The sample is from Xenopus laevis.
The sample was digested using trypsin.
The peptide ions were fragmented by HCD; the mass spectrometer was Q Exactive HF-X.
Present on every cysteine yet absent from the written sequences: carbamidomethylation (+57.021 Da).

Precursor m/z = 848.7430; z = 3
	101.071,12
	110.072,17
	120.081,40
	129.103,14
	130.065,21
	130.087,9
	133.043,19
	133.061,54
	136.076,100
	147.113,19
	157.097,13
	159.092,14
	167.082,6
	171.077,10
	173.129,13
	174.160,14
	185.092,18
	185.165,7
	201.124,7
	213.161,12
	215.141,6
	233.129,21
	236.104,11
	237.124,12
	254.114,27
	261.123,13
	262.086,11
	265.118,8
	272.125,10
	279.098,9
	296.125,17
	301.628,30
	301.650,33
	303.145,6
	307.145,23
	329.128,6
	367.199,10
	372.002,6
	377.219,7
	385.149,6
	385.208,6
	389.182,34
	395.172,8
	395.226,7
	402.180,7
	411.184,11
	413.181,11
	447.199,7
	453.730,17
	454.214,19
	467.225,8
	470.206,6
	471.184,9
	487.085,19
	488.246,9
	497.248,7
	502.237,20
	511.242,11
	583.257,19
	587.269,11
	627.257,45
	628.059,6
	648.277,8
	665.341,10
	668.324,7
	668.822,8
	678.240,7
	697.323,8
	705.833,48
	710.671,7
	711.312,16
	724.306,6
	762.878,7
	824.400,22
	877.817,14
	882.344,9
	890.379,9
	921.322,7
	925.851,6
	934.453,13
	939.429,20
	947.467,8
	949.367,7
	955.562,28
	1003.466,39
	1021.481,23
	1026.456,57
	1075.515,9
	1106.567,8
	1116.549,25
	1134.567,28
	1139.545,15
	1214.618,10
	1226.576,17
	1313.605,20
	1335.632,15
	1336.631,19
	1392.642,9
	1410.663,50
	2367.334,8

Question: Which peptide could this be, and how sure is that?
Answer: LSEHCPPLSLPSSLSDLQEFCK - very strong, 99%

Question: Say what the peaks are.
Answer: 101.071 is immonium Q | 110.072 is immonium H | 120.081 is immonium F | 129.103 is y1-H2O | 130.087 is y1-NH3 | 133.043 is immonium C(cam) | 147.113 is y1 | 157.097 is int PS-CO | 167.082 is int PS-H2O | 173.129 is a2 | 185.092 is int PS | 201.124 is b2 | 254.114 is int PSS-H2O | 272.125 is int PSS | 307.145 is y2 | 385.208 is int SLPS | 402.180 is b7-H2O++ | 411.184 is b7++ | 454.214 is y3 | 467.225 is b4 | 502.237 is b9-H2O++ | 511.242 is b9++ | 583.257 is y4 | 587.269 is int PSSLSD | 627.257 is b5 | 697.323 is y12-NH3++ | 705.833 is y12++ | 711.312 is y5 | 724.306 is b6 | 824.400 is y6 | 934.453 is b8 | 939.429 is y7 | 1003.466 is b9-H2O | 1021.481 is b9 | 1026.456 is y8 | 1106.567 is a10 | 1116.549 is b10-H2O | 1134.567 is b10 | 1139.545 is y9 | 1226.576 is y10 | 1313.605 is y11 | 1392.642 is y12-H2O | 1410.663 is y12

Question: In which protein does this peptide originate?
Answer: Troponin I, fast skeletal muscle (tnni2.S, Q8QGC6), residues 45 to 66.

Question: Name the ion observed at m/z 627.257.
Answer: Peak at m/z 627.257, assigned b5: the first 5 residues (LSEHC), charge 1+.

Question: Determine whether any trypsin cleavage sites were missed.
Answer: There are none.